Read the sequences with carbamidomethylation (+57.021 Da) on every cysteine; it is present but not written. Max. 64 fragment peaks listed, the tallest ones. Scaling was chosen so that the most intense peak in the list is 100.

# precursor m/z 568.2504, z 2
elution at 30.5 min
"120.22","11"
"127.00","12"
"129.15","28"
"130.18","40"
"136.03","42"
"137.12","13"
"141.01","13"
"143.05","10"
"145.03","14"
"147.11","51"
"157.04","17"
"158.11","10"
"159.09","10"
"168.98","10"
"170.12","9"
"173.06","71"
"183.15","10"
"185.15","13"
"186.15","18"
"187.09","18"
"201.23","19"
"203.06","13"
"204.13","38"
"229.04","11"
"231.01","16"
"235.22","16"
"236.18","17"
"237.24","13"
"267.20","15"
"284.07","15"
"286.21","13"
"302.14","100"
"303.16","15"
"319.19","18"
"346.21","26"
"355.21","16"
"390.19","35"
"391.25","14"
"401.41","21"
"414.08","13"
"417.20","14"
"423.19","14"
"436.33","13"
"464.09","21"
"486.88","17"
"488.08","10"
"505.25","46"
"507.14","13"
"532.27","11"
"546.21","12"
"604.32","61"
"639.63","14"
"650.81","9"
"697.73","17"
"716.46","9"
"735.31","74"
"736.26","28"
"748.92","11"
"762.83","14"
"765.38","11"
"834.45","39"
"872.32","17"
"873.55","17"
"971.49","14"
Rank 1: DGEVMVDADGK
Confidence in the match: 99%
Modified residues: none | Elemental formula: C45H74N12O20S | Theoretical neutral mass: 1134.4863 Da | Error: -0.0 ppm | Cleavages seen: 9 of 10 | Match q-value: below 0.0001 | Protein: DNA-directed RNA polymerase subunit beta (rpoB, P60281) | Protein positions: 988-998 | Observed mass: 1134.486 Da | Order taken from the database: D1-G2
Marked peaks:
147.11 → y1
204.13 → y2
319.19 → y3
390.19 → y4
505.25 → y5
604.32 → y6
735.31 → y7
834.45 → y8
173.06 → b2
302.14 → b3
532.27 → b5
129.15 → y1-18
186.15 → y2-18
284.07 → b3-18
971.49 → b10-18
145.03 → a2
736.26 → y7 13C

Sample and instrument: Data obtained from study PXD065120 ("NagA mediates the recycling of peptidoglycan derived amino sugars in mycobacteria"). Derived from Mycolicibacterium smegmatis. Conditions of this sample: material: whole cells; medium: Middlebrook 7H9; time: mid-exponential phase (OD600 0.8); genotype: nagA deletion mutant. Enzyme: trypsin. Which instrument? Orbitrap Fusion. MS2 resolution: low (0.5 m/z tolerance).